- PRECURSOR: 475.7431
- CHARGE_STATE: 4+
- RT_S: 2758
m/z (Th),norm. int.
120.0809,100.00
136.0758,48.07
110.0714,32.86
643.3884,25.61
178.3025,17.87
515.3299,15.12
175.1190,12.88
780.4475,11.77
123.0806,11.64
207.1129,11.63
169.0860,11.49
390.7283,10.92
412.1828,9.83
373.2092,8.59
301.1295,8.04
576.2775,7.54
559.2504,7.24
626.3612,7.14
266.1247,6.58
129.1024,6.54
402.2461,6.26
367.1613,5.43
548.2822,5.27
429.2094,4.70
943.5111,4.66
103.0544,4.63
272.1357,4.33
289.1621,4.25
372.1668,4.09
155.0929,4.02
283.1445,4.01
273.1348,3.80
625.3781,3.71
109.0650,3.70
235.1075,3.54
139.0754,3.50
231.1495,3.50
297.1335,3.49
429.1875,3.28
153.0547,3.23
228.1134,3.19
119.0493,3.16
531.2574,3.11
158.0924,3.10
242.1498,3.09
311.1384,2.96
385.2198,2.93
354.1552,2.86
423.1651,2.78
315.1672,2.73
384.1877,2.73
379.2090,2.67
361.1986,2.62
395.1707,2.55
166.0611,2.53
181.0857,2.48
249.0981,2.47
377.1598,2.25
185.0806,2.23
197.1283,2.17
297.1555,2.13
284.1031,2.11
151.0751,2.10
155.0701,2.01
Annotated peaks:
  175.1190 y1 +R
  289.1621 y2 +N
  402.2461 y3 +L
  515.3299 y4 +L
  643.3884 y5 +Q
  780.4475 y6 +H
  390.7283 y6^2
  943.5111 y7 +Y
  315.1672 b3 +KGE
  429.2094 b4 +N
  576.2775 b5 +F
  158.0924 y1-NH3
  272.1357 y2-NH3
  385.2198 y3-NH3
  626.3612 y5-NH3
  297.1555 b3-H2O
  412.1828 b4-NH3
  559.2504 b5-NH3
  548.2822 a5
  207.1129 internal-YA-CO
  235.1075 internal-YA
  242.1498 internal-QL
  266.1247 internal-HQ
  273.1348 internal-YH-CO
  283.1445 internal-FY-CO
  301.1295 internal-YH
  311.1384 internal-FY
  372.1668 internal-AYH
  379.2090 internal-HQL
  429.1875 internal-YHQ
  110.0714 immonium H
  120.0809 immonium F
  136.0758 immonium Y
Best candidate: KGENFFYAYHQLLNR
Est. probability: 99%
Mods: none; Formula: C89H126N24O23; Precursor error: +0.3 ppm; Matched intensity: 74%; Backbone bonds with an ion: 10 of 14; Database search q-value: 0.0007; Residues whose order the peaks leave open: K1-E3, F6-A8

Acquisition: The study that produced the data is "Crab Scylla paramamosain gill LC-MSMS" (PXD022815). The sample was taken from Scylla paramamosain. Cleaved with trypsin. Data were collected with HCD fragmentation on Orbitrap Fusion Lumos.